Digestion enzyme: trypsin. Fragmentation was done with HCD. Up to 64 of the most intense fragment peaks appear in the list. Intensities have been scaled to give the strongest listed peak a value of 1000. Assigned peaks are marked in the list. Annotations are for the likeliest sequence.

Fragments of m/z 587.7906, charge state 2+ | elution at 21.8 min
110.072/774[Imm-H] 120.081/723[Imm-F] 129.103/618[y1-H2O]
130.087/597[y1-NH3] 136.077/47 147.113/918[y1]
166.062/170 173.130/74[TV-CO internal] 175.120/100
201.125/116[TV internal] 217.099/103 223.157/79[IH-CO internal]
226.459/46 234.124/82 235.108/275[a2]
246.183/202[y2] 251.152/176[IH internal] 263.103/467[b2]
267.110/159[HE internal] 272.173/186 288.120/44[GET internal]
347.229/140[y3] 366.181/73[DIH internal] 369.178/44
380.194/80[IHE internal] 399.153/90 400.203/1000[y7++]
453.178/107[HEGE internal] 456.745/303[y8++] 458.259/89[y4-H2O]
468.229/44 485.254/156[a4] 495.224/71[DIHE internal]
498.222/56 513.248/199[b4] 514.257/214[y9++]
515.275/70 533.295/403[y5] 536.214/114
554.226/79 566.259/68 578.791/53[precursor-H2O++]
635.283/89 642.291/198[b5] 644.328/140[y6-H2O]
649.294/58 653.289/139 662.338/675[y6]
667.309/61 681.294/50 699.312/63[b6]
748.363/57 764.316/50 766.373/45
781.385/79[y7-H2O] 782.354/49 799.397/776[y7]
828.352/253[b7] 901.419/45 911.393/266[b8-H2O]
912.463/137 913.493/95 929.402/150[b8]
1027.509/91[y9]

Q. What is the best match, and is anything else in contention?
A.
- FDIHEGETVK | 99%

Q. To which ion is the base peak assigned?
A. The annotation at m/z 400.203 is y7++, which stands for the last 7 residues (HEGETVK), charge 2+.

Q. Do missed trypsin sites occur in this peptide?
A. No missed sites.